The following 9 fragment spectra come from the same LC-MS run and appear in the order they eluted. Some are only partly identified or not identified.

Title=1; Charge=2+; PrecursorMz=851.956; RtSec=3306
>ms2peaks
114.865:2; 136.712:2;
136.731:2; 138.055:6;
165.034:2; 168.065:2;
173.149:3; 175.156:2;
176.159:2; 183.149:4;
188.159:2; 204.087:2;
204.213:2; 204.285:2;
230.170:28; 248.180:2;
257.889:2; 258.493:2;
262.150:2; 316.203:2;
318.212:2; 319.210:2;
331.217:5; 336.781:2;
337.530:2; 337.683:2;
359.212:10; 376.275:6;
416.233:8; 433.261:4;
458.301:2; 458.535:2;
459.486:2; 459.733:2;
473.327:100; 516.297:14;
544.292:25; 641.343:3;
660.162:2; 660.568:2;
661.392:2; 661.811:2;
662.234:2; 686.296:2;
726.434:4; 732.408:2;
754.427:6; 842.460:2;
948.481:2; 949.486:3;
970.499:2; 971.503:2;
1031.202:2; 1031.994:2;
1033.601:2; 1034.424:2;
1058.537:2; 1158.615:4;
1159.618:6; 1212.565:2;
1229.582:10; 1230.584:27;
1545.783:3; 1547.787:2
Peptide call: [TMT6plex]-EGQPISESGDPK[TMT6plex] selected as M+1 (prob. 0.99)
Modifications: a TMT 6/10/11-plex tag on the N-terminus and a TMT 6/10/11-plex tag on K12; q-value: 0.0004; Protein match: Signal-induced proliferation-associated protein 1 (Sipa1, P46062)
Ion assignments:
y2: 473.327
whole tag: 230.170
b10 iso1: 1230.584
b3: 544.292
a3: 516.297
b1: 359.212
b10: 1229.582
b2: 416.233
y9 iso1: 1159.618
y1: 376.275
b5: 754.427
a1: 331.217
y9: 1158.615
a5: 726.434
y7 iso1: 949.486
b4: 641.343
b10-NH3: 1212.565
y7: 948.481
y5: 732.408
b7 iso1: 971.503
b7: 970.499

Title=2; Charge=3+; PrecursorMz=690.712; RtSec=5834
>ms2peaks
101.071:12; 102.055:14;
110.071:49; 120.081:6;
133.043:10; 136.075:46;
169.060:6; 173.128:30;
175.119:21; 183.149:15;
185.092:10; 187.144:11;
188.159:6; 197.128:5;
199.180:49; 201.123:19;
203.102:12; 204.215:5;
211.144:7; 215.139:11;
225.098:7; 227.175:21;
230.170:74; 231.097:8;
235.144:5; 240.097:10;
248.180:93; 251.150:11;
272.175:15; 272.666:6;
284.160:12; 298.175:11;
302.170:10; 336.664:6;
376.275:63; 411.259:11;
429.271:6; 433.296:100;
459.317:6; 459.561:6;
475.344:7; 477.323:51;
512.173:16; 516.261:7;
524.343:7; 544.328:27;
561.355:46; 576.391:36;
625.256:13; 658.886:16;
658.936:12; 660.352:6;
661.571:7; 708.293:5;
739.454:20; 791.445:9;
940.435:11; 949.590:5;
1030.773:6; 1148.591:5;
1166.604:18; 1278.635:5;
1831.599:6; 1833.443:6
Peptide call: LLTTILHSDGDLTEQGK[TMT6plex] (prob. 0.99)
Modifications: a TMT 6/10/11-plex tag on K17; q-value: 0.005; Protein match: Sister chromatid cohesion protein PDS5 homolog B (Pds5b, Q4VA53)
Ion assignments:
y2: 433.296
whole tag: 230.170
y1: 376.275
a2: 199.180
imm. H: 110.071
y3: 561.355
y3-NH3: 544.328
b2: 227.175
b11: 1166.604
imm. E: 102.055
imm. Q: 101.071
b4-H2O: 411.259
y5: 791.445
b5-H2O: 524.343
y3-NH3++: 272.666
b4: 429.271
b11-H2O: 1148.591
y10: 1278.635

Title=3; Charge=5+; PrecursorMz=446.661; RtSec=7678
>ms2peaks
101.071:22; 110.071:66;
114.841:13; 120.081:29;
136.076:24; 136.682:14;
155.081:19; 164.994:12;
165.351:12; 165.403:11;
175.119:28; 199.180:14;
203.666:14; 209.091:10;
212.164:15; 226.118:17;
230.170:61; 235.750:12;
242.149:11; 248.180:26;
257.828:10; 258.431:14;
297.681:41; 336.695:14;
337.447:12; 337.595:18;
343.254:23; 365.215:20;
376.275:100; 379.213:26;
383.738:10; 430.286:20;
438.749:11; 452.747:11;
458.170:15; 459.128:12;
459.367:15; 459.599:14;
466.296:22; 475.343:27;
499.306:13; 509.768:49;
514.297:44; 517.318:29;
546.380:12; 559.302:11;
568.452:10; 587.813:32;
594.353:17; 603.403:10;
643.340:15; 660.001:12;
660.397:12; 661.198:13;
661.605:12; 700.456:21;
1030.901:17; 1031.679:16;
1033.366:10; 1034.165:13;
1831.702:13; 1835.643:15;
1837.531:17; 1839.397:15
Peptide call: [TMT6plex]-VHQYFNVGLIQ[Deamidated]PGAVK[TMT6plex] (prob. 0.65); or [TMT6plex]-VHQYFNVGLIQPGAVK[TMT6plex] selected as M+1 (prob. 0.25)
Protein match: Complement C3 (C3, Q2UVX4)
Ion assignments for the leading candidate:
y1: 376.275
imm. H: 110.071
whole tag: 230.170
b6++: 509.768
b3++: 297.681
b8++: 587.813
imm. F: 120.081
y2: 475.343
b4++: 379.213
imm. Y: 136.076
b2: 466.296
imm. Q: 101.071
y5: 700.456
b3: 594.353
int. PGA: 226.118
y3: 546.380
b5++: 452.747
b7++: 559.302
y4: 603.403

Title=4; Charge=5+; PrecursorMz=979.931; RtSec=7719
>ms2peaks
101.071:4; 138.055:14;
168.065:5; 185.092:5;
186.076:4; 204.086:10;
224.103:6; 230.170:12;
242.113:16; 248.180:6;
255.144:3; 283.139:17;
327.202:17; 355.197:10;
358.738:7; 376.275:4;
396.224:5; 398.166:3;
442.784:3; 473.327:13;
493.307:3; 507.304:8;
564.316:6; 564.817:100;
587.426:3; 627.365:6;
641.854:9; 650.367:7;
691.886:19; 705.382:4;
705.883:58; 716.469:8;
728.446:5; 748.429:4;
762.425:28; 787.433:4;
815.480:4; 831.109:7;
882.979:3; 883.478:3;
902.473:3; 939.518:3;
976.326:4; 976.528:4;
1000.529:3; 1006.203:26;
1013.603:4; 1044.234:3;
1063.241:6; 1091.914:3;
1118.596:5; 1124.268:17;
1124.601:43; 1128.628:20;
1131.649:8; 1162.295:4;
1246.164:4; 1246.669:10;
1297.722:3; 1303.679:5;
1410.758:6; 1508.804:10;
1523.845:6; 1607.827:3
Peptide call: [TMT6plex]-K[TMT6plex]EPAEDPGQLPSGLPTLVDK[TMT6plex]ETNTDEVVDSNMAVRPK[TMT6plex] selected as M+2 (prob. 0.99)
Modifications: a TMT 6/10/11-plex tag on the N-terminus, a TMT 6/10/11-plex tag on K1, a TMT 6/10/11-plex tag on K20 and a TMT 6/10/11-plex tag on K37; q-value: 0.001; Protein match: Protein WWC2 (Wwc2, Q6NXJ0)
Ion assignments:
b6++: 564.817
b9++: 705.883
y27+++ iso1: 1124.601
b10++: 762.425
y23+++: 1006.203
b6: 1128.628
int. PGQ: 283.139
y27+++: 1124.268
int. PSG: 242.113
y2: 473.327
whole tag: 230.170
y23++: 1508.804
y9: 1246.669
int. LPSG: 355.197
b8++: 641.854
b2: 716.469
b5++: 507.304
y8: 1131.649
b2++: 358.738
y18+++: 831.109
b9: 1410.758
int. PSG-H2O: 224.103
b10: 1523.845
int. PGQL: 396.224
y19++: 1303.679
int. PS: 185.092
y12++: 787.433
imm. Q: 101.071
y1: 376.275
b5: 1013.603
y18++: 1246.164
b13++ iso1: 883.478
b4++: 442.784
b1: 587.426
y20+++: 902.473
b14++: 939.518
int. DPGQ: 398.166
b13++: 882.979
y26+++: 1091.914

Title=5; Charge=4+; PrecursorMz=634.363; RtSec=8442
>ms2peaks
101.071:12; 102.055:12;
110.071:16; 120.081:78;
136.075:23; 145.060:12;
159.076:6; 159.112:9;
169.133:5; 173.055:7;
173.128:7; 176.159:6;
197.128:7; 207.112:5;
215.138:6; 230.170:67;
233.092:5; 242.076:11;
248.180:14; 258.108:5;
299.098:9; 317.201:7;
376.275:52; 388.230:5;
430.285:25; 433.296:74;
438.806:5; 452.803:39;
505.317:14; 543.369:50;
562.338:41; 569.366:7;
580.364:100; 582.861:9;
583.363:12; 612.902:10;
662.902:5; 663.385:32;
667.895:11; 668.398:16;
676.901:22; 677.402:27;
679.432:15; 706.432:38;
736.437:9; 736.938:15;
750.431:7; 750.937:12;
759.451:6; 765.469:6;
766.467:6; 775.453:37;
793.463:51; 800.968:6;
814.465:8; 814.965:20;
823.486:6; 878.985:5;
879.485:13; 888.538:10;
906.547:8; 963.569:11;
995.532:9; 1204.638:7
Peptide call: [TMT6plex]-FGLK[TMT6plex]PYTSFQELTGEK[TMT6plex] selected as M+2 (prob. 0.99)
Modifications: a TMT 6/10/11-plex tag on the N-terminus, a TMT 6/10/11-plex tag on K4 and a TMT 6/10/11-plex tag on K16; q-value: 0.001; Protein match: Prostaglandin G/H synthase 1 (Ptgs1, P22437)
Ion assignments:
imm. F: 120.081
whole tag: 230.170
y1: 376.275
y3: 562.338
b4++: 452.803
y4: 663.385
b8++ iso1: 677.402
imm. Y: 136.075
b8++: 676.901
b10++ iso1: 814.965
b8-H2O++ iso1: 668.398
y2: 505.317
b11++ iso1: 879.485
imm. E: 102.055
imm. Q: 101.071
b9++ iso1: 750.937
b6++ iso1: 583.363
b8-H2O++: 667.895
b6++: 582.861
b10++: 814.465
b9++: 750.431
b11++: 878.985

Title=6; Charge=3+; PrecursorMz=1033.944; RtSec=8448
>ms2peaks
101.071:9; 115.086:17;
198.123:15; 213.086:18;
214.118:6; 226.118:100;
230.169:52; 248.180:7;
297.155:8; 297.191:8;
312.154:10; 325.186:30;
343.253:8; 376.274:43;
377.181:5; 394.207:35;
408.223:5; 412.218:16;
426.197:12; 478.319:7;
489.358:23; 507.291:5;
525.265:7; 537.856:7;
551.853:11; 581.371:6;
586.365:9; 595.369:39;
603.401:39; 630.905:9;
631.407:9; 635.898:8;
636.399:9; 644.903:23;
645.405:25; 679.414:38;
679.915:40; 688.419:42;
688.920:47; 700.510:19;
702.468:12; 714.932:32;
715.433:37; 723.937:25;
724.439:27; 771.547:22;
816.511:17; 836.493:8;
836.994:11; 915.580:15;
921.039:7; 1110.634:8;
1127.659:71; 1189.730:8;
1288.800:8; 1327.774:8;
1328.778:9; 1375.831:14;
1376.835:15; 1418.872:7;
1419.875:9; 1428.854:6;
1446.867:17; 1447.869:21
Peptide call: [TMT6plex]-IK[TMT6plex]APSFSVSAPQVSIPDVNVNLK[TMT6plex] selected as M+2 (prob. 0.98)
Modifications: a TMT 6/10/11-plex tag on the N-terminus, a TMT 6/10/11-plex tag on K2 and a TMT 6/10/11-plex tag on K23; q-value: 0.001; Protein match: AHNAK nucleoprotein (Ahnak, E9Q616)
Ion assignments:
int. PQ: 226.118
y8: 1127.659
whole tag: 230.169
b9++ iso1: 688.920
y1: 376.274
b9++: 688.419
b9-H2O++ iso1: 679.915
b7++: 595.369
y3: 603.401
b9-H2O++: 679.414
b10-H2O++ iso1: 715.433
b10-H2O++: 714.932
int. PQV: 325.186
b10++ iso1: 724.439
b8++ iso1: 645.405
b10++: 723.937
b8++: 644.903
y2: 489.358
b3: 771.547
b10 iso1: 1447.869
b2: 700.510
int. PD: 213.086
b10: 1446.867
y5: 816.511
int. PQVS: 412.218
y6: 915.580
int. PQ-CO: 198.123
b9 iso1: 1376.835
b9: 1375.831
int. PDVN: 426.197
y4: 702.468
b6++: 551.853
b12++ iso1: 836.994
int. PDV: 312.154
y10 iso1: 1328.778
a10 iso1: 1419.875
b8-H2O++ iso1: 636.399
imm. Q: 101.071
y8-NH3: 1110.634
b8: 1288.800
b7: 1189.730
int. APQ: 297.155
b8-H2O++: 635.898
b12++: 836.493
y10: 1327.774
b1: 343.253
int. PDVNV: 525.265
a10: 1418.872
b5++: 478.319
b10-H2O: 1428.854
int. VN: 214.118
y7-NH3++: 507.291

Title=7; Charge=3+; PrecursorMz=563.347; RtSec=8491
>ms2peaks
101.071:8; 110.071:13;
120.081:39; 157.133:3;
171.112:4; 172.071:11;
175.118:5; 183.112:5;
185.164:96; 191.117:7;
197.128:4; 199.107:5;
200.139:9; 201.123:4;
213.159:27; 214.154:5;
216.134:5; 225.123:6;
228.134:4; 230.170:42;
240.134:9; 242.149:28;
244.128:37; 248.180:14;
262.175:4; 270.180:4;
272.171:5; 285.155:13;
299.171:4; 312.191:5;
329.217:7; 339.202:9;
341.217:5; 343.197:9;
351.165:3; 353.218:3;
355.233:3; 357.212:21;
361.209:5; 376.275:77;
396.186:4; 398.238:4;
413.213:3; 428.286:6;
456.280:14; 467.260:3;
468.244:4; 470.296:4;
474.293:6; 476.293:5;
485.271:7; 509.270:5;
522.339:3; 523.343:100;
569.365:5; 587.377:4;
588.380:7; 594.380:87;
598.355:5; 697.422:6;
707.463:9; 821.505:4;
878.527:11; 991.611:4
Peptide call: VISGVLQLGNIAFK[TMT6plex] (prob. 0.99)
Modifications: a TMT 6/10/11-plex tag on K14; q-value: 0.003; Protein match: Myosin-9 (Myh9, Q8VDD5)
Ion assignments:
y2: 523.343
a2: 185.164
y3: 594.380
y1: 376.275
whole tag: 230.170
imm. F: 120.081
int. SGV: 244.128
int. LQ: 242.149
b2: 213.159
b4: 357.212
b5: 456.280
int. LGN: 285.155
int. GN: 172.071
y6: 878.527
y4: 707.463
b4-H2O: 339.202
int. NI-CO: 200.139
imm. Q: 101.071
a4: 329.217
a5: 428.286
b7: 697.422
b6: 569.365
int. LQ-CO: 214.154
int. VLQ: 341.217
int. IS-H2O: 183.112
y7: 991.611
int. QLG: 299.171
int. GVL: 270.180
int. GVLQ: 398.238
y5: 821.505
y2++: 262.175
int. IS: 201.123
int. LG: 171.112
int. NI: 228.134
int. QLGN: 413.213
int. LQL: 355.233

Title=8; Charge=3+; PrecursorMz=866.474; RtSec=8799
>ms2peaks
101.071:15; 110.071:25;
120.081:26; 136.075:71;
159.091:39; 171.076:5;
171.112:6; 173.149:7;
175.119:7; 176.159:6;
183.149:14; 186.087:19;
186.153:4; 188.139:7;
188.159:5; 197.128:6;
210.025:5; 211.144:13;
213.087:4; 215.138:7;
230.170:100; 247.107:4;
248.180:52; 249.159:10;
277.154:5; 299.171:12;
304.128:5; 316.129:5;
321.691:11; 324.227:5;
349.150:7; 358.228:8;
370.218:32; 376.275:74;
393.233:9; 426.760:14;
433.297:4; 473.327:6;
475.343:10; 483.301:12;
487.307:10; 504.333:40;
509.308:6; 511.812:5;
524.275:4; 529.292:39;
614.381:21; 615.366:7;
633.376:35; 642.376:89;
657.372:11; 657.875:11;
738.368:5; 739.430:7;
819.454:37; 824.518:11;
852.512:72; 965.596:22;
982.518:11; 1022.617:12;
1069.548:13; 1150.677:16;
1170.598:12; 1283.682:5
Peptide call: [TMT6plex]-QGNLPLLGQYLTSYWEQK[TMT6plex] selected as M+1 (prob. 0.99)
Modifications: a TMT 6/10/11-plex tag on the N-terminus and a TMT 6/10/11-plex tag on K18; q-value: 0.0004; Protein match: L-fucose kinase (Fcsk, Q7TMC8)
Ion assignments:
whole tag: 230.170
b4: 642.376
y1: 376.275
b6: 852.512
imm. Y: 136.075
y2: 504.333
imm. W: 159.091
b3: 529.292
y4: 819.454
y3: 633.376
b7: 965.596
a4: 614.381
int. GQ: 186.087
b9: 1150.677
imm. Q: 101.071
int. LP-CO: 183.149
int. LP: 211.144
y6: 1069.548
y7: 1170.598
int. LGQ: 299.171
b8: 1022.617
y5: 982.518
a6: 824.518
y2-NH3: 487.307
int. YL-CO: 249.159
b1: 358.228
y3-H2O: 615.366
b5: 739.430
int. LT: 215.138
int. GQY: 349.150
int. LT-H2O: 197.128
int. PLLGQ: 509.308
int. LG: 171.112
int. LPL: 324.227
y8: 1283.682
int. YL: 277.154
int. WE: 316.129

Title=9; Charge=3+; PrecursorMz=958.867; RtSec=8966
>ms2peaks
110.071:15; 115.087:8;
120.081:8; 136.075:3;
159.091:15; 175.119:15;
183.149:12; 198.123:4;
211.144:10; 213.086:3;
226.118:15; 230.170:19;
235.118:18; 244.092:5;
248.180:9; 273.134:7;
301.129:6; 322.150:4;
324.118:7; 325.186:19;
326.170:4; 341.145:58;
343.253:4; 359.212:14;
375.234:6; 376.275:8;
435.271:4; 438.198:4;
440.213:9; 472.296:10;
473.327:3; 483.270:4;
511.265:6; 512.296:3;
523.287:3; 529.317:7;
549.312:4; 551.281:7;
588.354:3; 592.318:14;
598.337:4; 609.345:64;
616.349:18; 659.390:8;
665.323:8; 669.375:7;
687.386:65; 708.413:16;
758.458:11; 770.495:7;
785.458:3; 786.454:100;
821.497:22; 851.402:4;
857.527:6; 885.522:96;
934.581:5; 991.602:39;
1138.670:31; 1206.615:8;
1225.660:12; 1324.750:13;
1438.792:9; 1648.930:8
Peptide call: [TMT6plex]-ELGSAVVPQDPLNWFGILVPHSLR selected as M+1 (prob. 0.99)
Modifications: a TMT 6/10/11-plex tag on the N-terminus; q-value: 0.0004
Ion assignments:
b6: 786.454
b7: 885.522
b5: 687.386
y5: 609.345
int. PQD: 341.145
y9: 991.602
y10: 1138.670
y7: 821.497
int. VPQ: 325.186
whole tag: 230.170
int. PH: 235.118
b4: 616.349
y6: 708.413
y1: 175.119
imm. H: 110.071
imm. W: 159.091
int. PQ: 226.118
b1: 359.212
y5-NH3: 592.318
y11: 1324.750
b10: 1225.660
int. PL-CO: 183.149
a6: 758.458
int. PL: 211.144
b2: 472.296
y12: 1438.792
int. VPQD: 440.213
int. PQDPLN: 665.323
a5: 659.390
imm. F: 120.081
y14: 1648.930
int. PQDPL: 551.281
b3: 529.317
int. NW-CO: 273.134
b5-H2O: 669.375
int. PLNW: 511.265
y3: 375.234
a7: 857.527
int. NW: 301.129
y8: 934.581
int. QD: 244.092
int. PQ-CO: 198.123
int. PQDP: 438.198
int. DPL: 326.170
int. PHS: 322.150
b4-H2O: 598.337
int. DP: 213.086
y4: 512.296
a4: 588.354

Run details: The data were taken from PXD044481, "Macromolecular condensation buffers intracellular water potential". Organism of origin: Mus musculus. Sample details: material: primary lung fibroblasts; tmt channels: control, hypoosmotic, hyperosmotic, low temperature, high temperature (duplicates) mixed in one run. Digestion enzyme: trypsin. Fragment spectra were generated by HCD and measured on Q Exactive.